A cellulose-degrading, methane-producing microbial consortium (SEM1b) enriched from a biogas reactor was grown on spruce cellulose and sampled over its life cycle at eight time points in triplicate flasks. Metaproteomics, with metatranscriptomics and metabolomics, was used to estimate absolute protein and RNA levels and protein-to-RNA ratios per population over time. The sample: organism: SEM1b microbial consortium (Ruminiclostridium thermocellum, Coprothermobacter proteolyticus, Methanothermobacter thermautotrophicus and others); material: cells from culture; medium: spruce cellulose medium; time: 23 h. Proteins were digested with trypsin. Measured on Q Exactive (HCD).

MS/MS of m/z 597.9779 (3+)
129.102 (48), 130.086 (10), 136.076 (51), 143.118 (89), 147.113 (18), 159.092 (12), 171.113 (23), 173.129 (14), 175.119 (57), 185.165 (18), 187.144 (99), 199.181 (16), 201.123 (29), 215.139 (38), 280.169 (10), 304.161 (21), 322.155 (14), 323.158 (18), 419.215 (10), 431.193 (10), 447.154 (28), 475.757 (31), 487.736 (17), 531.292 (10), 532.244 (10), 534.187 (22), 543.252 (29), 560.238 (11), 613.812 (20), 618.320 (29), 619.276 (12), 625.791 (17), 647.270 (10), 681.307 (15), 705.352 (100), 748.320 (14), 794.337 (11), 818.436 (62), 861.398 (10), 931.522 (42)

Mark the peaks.
int. IS-CO at 173.129, y1 at 175.119, a2 at 187.144, int. IS at 201.123, b2 at 215.139, y2 at 304.161, int. PSM(ox)D at 447.154, y4 at 531.292, int. PSM(ox)DI at 560.238, y5 at 618.320, y6 at 705.352, b7 at 748.320, y7 at 818.436, b8 at 861.398, y8 at 931.522

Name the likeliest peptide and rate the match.
TISPSM(ox)DILISSNLER
Certainty: 0.90
Other candidates: TLSPSM(ox)DILISSNLER - 0.10
Mass alone cannot separate the I and L versions.

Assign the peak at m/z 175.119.
Ion y1 is the peak at m/z 175.119: the last residue (R), charge 1+.

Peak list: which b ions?
b2, b7 and b8.